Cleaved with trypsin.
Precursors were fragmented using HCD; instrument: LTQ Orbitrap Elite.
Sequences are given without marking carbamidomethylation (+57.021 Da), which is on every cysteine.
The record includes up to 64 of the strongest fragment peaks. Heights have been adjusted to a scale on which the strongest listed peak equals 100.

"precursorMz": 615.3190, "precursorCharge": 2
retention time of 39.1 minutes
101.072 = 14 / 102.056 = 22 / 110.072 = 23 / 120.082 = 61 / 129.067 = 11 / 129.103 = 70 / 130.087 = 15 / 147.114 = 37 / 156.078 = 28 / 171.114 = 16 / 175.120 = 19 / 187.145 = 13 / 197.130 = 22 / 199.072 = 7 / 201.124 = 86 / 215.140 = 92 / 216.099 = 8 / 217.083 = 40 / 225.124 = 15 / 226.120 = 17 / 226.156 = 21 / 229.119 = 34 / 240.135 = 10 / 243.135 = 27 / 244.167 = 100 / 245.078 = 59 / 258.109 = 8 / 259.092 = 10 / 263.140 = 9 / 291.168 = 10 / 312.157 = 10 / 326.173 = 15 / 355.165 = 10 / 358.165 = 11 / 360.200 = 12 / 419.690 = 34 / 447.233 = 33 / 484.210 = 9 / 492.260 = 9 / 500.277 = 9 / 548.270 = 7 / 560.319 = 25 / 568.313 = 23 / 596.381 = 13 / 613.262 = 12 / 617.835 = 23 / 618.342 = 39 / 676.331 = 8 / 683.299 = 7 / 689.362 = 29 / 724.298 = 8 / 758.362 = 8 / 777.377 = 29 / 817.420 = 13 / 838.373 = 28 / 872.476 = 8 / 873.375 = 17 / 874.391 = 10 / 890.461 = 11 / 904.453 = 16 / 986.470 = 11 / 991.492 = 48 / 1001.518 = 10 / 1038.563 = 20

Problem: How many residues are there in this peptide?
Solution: 10 residues in total.

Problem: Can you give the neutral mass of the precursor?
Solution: Multiplying (m/z − 1.00728) by 2 gives a neutral mass of 1228.623 Da.

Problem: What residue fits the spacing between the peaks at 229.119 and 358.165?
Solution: The residue mass of glutamate (E) is 129.043, which matches the gap of 129.046.

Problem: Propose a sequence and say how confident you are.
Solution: DLEEKEEIPK (near certain)

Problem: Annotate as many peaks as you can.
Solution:
147.11 y1
244.17 y2
872.48 y7
1001.52 y8
229.12 b2
358.17 b3
986.47 b8
129.10 y1-H2O
130.09 y1-NH3
226.16 y2-H2O
492.26 y8-H2O++
201.12 a2
500.28 internal-LEEK
102.06 immonium E

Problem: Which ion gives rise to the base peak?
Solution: The ion observed at m/z 244.167 is y2. It represents the last 2 residues (PK), charge 1+.

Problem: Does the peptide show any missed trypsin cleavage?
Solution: Cleavage was missed after K5, for a total of 1.

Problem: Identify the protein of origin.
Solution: Hexose transporter (HGT6, Q5AD47), residues 11 to 20.

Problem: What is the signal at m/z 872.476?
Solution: m/z 872.476 corresponds to y7, i.e. the last 7 residues (EKEEIPK), charge 1+.